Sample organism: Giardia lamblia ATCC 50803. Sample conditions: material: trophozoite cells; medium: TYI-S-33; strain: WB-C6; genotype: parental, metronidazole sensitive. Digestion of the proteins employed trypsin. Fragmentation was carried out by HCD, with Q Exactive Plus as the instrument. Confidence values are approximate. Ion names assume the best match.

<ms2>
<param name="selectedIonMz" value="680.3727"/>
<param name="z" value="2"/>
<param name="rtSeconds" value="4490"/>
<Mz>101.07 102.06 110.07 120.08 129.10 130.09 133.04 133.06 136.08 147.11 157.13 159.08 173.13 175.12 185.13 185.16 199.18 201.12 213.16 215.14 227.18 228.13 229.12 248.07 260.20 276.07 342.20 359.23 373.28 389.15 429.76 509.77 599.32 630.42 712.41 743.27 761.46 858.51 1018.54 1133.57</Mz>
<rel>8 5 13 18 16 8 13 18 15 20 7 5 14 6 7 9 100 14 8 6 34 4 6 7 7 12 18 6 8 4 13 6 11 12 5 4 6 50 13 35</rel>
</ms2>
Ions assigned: 147.11 [y1]; 260.20 [y2]; 373.28 [y3]; 630.42 [y6]; 761.46 [y7]; 858.51 [y8]; 429.76 [y8++]; 1018.54 [y9]; 509.77 [y9++]; 1133.57 [y10]; 227.18 [b2]; 342.20 [b3]; 129.10 [y1-H2O]; 130.09 [y1-NH3]; 199.18 [a2]; 159.08 [int GT]; 173.13 [int TV-CO]; 185.16 [int VL-CO]; 201.12 [int TV]; 213.16 [int VL]; 229.12 [int ID]; 248.07 [int DC[Carbamidomethyl]-CO]; 276.07 [int DC[Carbamidomethyl]]; 389.15 [int IDC[Carbamidomethyl]]; 599.32 [int PMGTVL]; 133.04 [C(cam) immonium]
Leading candidate: LIDC[Carbamidomethyl]PMGTVLIK
Confidence: 0.99
Calculated monoisotopic mass: 1358.7302 Da
Matched intensity: 78%
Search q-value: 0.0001
From protein: cAMP-dependent protein kinase regulatory chain (GL50803_009117, E2RU80)
Protein positions: 226-237
Measured neutral mass: 1358.731 Da
Residues the ladder does not order: G7-V9